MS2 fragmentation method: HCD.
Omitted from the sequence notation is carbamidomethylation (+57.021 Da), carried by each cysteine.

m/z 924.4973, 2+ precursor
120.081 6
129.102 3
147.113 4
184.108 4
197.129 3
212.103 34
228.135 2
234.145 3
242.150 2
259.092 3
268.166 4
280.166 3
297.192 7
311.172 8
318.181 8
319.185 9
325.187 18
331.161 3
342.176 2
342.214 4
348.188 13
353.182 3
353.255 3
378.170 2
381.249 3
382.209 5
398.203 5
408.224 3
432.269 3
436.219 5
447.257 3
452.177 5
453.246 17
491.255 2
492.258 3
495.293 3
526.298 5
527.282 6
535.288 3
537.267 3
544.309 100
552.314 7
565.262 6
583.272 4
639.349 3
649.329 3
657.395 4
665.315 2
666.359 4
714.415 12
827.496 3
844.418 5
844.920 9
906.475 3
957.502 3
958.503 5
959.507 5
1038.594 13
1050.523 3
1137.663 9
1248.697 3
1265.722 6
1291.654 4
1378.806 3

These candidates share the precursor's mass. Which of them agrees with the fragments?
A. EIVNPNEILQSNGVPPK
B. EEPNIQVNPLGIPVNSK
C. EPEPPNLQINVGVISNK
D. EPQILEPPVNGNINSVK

Candidate B.

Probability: 99%
Fragment matches: 129.10 -> y1-H2O; 147.11 -> y1; 184.11 -> int PN-CO; 197.13 -> int PV; 212.10 -> int PN; 228.14 -> int NI; 234.15 -> y2; 242.15 -> int IQ; 259.09 -> b2; 268.17 -> int PLG; 311.17 -> int VNP; 325.19 -> int PNI; 331.16 -> y3-NH3; 342.18 -> int QVN; 348.19 -> y3; 381.25 -> int PLGI; 382.21 -> int NPLG; 398.20 -> int PVNS; 447.26 -> y4; 452.18 -> b4-H2O; 453.25 -> int PNIQ; 526.30 -> y5-H2O; 527.28 -> y5-NH3; 544.31 -> y5; 552.31 -> int PNIQV; 565.26 -> b5-H2O; 583.27 -> b5; 657.40 -> y6; 666.36 -> int PNIQVN; 714.42 -> y7; 827.50 -> y8; 1038.59 -> y10; 1137.66 -> y11; 1248.70 -> y12-NH3; 1265.72 -> y12; 1378.81 -> y13